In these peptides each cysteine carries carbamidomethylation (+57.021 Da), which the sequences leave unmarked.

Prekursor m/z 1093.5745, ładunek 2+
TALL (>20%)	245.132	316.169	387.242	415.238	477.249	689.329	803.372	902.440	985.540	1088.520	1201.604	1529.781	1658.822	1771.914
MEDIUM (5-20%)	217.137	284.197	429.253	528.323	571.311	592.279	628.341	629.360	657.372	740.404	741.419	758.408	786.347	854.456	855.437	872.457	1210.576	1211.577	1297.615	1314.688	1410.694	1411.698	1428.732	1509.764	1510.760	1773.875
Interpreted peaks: nothing assigned
Match: not identified
Measured neutral mass: 2185.134 Da

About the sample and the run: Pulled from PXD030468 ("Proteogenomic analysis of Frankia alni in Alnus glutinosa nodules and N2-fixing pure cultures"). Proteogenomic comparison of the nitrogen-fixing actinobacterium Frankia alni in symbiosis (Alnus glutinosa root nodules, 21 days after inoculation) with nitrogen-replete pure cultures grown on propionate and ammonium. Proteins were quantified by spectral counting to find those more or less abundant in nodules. Conditions of this sample: organism: Frankia alni; strain: ACN14a. Digestion was done with trypsin. Acquisition was done on Q Exactive HF.